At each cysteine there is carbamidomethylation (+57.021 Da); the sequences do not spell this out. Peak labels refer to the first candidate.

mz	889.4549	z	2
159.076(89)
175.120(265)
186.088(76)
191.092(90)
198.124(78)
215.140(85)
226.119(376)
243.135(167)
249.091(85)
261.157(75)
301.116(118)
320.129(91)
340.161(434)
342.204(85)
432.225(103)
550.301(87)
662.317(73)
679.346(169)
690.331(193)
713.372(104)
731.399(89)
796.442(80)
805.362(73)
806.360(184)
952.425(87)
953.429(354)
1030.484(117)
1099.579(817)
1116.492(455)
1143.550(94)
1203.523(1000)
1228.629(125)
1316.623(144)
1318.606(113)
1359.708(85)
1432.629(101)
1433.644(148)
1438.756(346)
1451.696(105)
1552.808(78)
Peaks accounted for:
198.124 → a2
226.119 → b2
261.157 → y3
340.161 → b3
342.204 → int. EVL
550.301 → b5
662.317 → b6-NH3
679.346 → b6
1099.579 → y11
1228.629 → y12
1438.756 → y14
1552.808 → y15
Peptide call: PQNPLEPANTNEVLGGK
Certainty: 90%
PTMs: none | Molecular formula: C76H124N22O27 | Intensity explained: 37% | Backbone bonds with an ion: 5 of 16 | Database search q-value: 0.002 | Species: Streptomyces rimosus | Measured neutral mass: 1776.895 Da | Order taken from the database: P1-Q2, P4-L5, P7-L14, G15-K17

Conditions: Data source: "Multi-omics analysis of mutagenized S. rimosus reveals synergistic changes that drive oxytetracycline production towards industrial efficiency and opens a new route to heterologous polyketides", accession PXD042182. Sample origin: Streptomyces rimosus subsp. rimosus. Experimental condition: material: cells. Cleavage enzyme: trypsin. Tandem mass spectra were obtained on Q Exactive HF. Multiply charged fragments may be listed at their singly charged m/z, since the data were charge-deconvoluted.